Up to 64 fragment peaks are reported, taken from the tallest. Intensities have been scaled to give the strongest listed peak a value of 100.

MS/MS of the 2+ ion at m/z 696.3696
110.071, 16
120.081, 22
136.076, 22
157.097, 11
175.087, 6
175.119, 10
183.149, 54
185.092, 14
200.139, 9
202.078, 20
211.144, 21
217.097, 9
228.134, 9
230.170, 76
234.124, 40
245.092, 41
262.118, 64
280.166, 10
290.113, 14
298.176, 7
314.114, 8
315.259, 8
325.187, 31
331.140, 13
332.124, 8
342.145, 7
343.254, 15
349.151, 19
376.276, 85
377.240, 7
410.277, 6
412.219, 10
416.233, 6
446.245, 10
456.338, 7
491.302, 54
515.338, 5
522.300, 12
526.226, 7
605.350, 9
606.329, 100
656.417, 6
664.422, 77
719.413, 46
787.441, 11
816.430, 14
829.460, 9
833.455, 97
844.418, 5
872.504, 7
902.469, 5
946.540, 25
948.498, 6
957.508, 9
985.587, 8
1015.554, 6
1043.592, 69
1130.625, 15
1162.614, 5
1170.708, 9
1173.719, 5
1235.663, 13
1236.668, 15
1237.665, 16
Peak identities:
376.28  y1 +K(+229.16)
491.30  y2 +D
606.33  y3 +D
719.41  y4 +I
833.46  y5 +N
946.54  y6 +I
1043.59  y7 +P
522.30  y7(2+)
1130.63  y8 +S
262.12  b2 +NF
349.15  b3 +S
816.43  y5-NH3
245.09  b2-NH3
331.14  b3-H2O
332.12  b3-NH3
234.12  a2
157.10  internal SP-CO
183.15  internal PI-CO
185.09  internal SP
200.14  internal IN-CO
211.14  internal PI
228.13  internal IN
280.17  internal SPI-H2O
298.18  internal SPI
325.19  internal PIN
412.22  internal SPIN
120.08  F immonium
230.17  cleaved tag
Candidate: NFSPINIDDK(+229.16), probability 99%
PTMs: a TMT 6/10/11-plex tag on K10; Chemical formula: C59[13C]4H99N14[15N]O20; Calculated mass: 1390.7295 Da; Explained intensity: 71%; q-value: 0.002; From protein: Ribosomal protein L11 methyltransferase (prmA, A0A411DR38); Location: 86-95; Observed mass: 1390.725 Da; Order not fixed by the main ion series: N1-F2

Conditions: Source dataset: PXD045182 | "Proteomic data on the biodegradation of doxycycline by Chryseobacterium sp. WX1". The sample under study is from Chryseobacterium sp. P567. Sample details: strain: WX1; material: cells; time: 24 h; medium: doxycycline degradation medium. The proteins underwent trypsin digestion. Which instrument and fragmentation? Orbitrap Exploris 480 and HCD.